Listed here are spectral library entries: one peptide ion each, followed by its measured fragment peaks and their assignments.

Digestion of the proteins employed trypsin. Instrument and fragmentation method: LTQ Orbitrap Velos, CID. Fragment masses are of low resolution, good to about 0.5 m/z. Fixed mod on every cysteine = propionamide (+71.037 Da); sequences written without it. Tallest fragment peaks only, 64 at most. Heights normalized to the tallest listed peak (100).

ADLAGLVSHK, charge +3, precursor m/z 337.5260
141.0 ... 7
159.0 ... 4 = a2
185.1 ... 1
187.0 ... 10 = b2
235.4 ... 2
300.1 ... 2 = b3
319.1 ... 2
320.8 ... 15 = y6^2+ or b7^2+
325.5 ... 7
328.4 ... 1
353.1 ... 2
356.3 ... 20 = y7^2+
371.2 ... 4
412.9 ... 100 = y8^2+
413.8 ... 1
448.4 ... 3
461.4 ... 8 = y9-H2O^2+
470.4 ... 41 = y9^2+ or y4
475.4 ... 1
489.3 ... 1
541.3 ... 1 = b6
640.4 ... 2
Match probability: 0.99

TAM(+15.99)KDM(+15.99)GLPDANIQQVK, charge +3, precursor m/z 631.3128
361.3 ... 2
374.2 ... 2
384.2 ... 2
385.9 ... 2
394.7 ... 3
399.6 ... 3
404.6 ... 2
408.8 ... 14
417.7 ... 2
426.8 ... 27
431.6 ... 7
432.2 ... 2
440.8 ... 28 = b8^2+
484.3 ... 1
485.4 ... 1
489.1 ... 2
498.1 ... 5
502.4 ... 7 = y4
506.9 ... 100 = y9^2+
508.0 ... 2
511.4 ... 3
546.6 ... 2
561.4 ... 2
563.4 ... 3
568.2 ... 2
582.1 ... 4
603.4 ... 5
604.4 ... 4
610.5 ... 1
612.7 ... 3
613.6 ... 6
614.7 ... 2
615.4 ... 3 = y5
616.4 ... 2
617.5 ... 2
619.6 ... 5
622.1 ... 9
622.9 ... 4
644.4 ... 2
680.2 ... 3
687.0 ... 2
696.1 ... 6
708.3 ... 4
710.3 ... 1
729.5 ... 7 = y6
730.5 ... 2 = y6 isotope
759.9 ... 2
765.5 ... 2
767.3 ... 5 = b7
786.9 ... 3 = y14^2+
800.4 ... 3 = y7
816.4 ... 3
817.4 ... 2
824.1 ... 4
860.6 ... 15 = y15^2+
864.6 ... 3
873.5 ... 7 = b16^2+
880.4 ... 40 = b8
881.4 ... 11 = b8 isotope
915.4 ... 2 = y8
995.5 ... 3 = y9-NH3
1012.6 ... 51 = y9
1013.6 ... 18 = y9 isotope
1034.6 ... 2
Match probability: 0.99

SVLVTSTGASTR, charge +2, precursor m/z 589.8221
185.2 ... 2
187.1 ... 6 = b2
213.1 ... 2
255.2 ... 4
276.2 ... 4 = y2
300.2 ... 23 = b3
327.2 ... 2
363.2 ... 16 = y3
371.2 ... 7 = a4
381.2 ... 2 = b4-H2O
399.2 ... 25 = b4
400.3 ... 2 = b4 isotope
401.3 ... 2
434.3 ... 10 = y4
455.4 ... 2
464.4 ... 2
479.0 ... 6
482.3 ... 7 = b5-H2O
487.9 ... 11 = y10-H2O^2+
491.3 ... 33 = y5
492.3 ... 2 = y5 isotope
496.9 ... 38 = y10^2+
500.3 ... 17 = b5
533.4 ... 2
548.3 ... 2
549.7 ... 2
551.4 ... 5
552.4 ... 1
558.8 ... 3
562.9 ... 5
569.3 ... 11 = b6-H2O
571.8 ... 65
572.4 ... 19
574.5 ... 2
580.8 ... 19 = precursor-H2O^2+
581.4 ... 8
643.4 ... 7
644.4 ... 2
652.4 ... 6
661.4 ... 1
670.4 ... 13 = b7-H2O
671.4 ... 2
679.4 ... 39 = y7
680.4 ... 3 = y7 isotope
688.4 ... 8 = b7
709.4 ... 3
727.4 ... 3 = b8-H2O
744.5 ... 4
745.4 ... 5 = b8
762.5 ... 3 = y8-H2O
780.4 ... 100 = y8
781.5 ... 13 = y8 isotope
798.5 ... 6 = b9-H2O
816.5 ... 11 = b9
817.5 ... 2 = b9 isotope
843.5 ... 1
861.6 ... 3 = y9-H2O
879.5 ... 33 = y9
880.6 ... 5 = y9 isotope
885.6 ... 1
903.4 ... 5 = b10
986.6 ... 2 = b11-H2O
992.6 ... 23 = y10
993.6 ... 2 = y10 isotope
Match probability: 0.99

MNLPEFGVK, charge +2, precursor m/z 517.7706
175.1 ... 1
201.1 ... 2
229.0 ... 3 = b2-NH3
246.0 ... 30 = b2 or y2
303.2 ... 2
314.1 ... 1
331.2 ... 2 = a3
338.6 ... 1
341.2 ... 1
342.2 ... 1
359.2 ... 25 = b3
360.2 ... 1 = b3 isotope
395.4 ... 5 = y7^2+
402.3 ... 2
403.3 ... 3
411.2 ... 2
430.2 ... 1
431.4 ... 5
436.7 ... 4
450.3 ... 3 = y4
472.5 ... 1
474.4 ... 1
493.9 ... 1
499.3 ... 4
500.3 ... 8
501.3 ... 2
502.4 ... 2
505.5 ... 4
507.5 ... 1
509.1 ... 22 = precursor-H2O^2+
509.8 ... 4
564.2 ... 2
565.1 ... 2
579.4 ... 3 = y5
581.3 ... 1
604.1 ... 2
608.6 ... 2
609.4 ... 1
618.1 ... 2
660.5 ... 1
661.7 ... 2
662.6 ... 1
668.0 ... 1
676.4 ... 100 = y6
677.4 ... 14 = y6 isotope
693.6 ... 1
736.5 ... 2
775.5 ... 2
789.5 ... 35 = y7
790.5 ... 7 = y7 isotope
820.6 ... 1
821.5 ... 4
822.5 ... 1
861.5 ... 1
871.5 ... 4 = b8-NH3
872.4 ... 1 = b8-NH3 isotope
886.5 ... 2
887.5 ... 1
888.5 ... 4 = b8
903.5 ... 11 = y8
904.5 ... 3 = y8 isotope
Match probability: 0.99

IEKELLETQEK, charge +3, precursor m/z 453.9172
201.1 ... 8
215.1 ... 11 = a2
243.1 ... 12 = b2
283.1 ... 5
293.2 ... 6
307.3 ... 3
327.4 ... 7
341.2 ... 6
349.8 ... 47
363.8 ... 14 = b6^2+
365.2 ... 5
371.3 ... 4 = b3
374.3 ... 8 = y6^2+
387.2 ... 4
390.3 ... 4
401.1 ... 5
402.3 ... 5
404.2 ... 4 = y3
405.4 ... 3
414.4 ... 7
428.1 ... 9 = b7^2+
432.2 ... 4
435.2 ... 8
436.2 ... 12
437.0 ... 5
438.6 ... 4
442.1 ... 19
444.4 ... 27
445.3 ... 36
500.3 ... 4 = b4
503.3 ... 4
505.3 ... 44 = y4
506.3 ... 15 = y4 isotope
519.5 ... 5
543.3 ... 8 = b9^2+
550.5 ... 23 = y9-H2O^2+
559.5 ... 86 = y9^2+
562.6 ... 5
576.3 ... 7
579.4 ... 3
585.2 ... 4
586.6 ... 4
593.4 ... 4
595.4 ... 5
597.3 ... 11
598.4 ... 4
606.0 ... 10
607.1 ... 4
613.4 ... 17 = b5
615.0 ... 59 = y10-H2O^2+
616.2 ... 13
624.0 ... 100 = y10^2+
624.9 ... 5
634.3 ... 48 = y5
635.3 ... 12 = y5 isotope
692.4 ... 6
693.4 ... 4
705.4 ... 16
706.4 ... 6
707.4 ... 8
726.5 ... 6 = b6
742.4 ... 5
747.4 ... 5 = y6
792.5 ... 5
Match probability: 0.99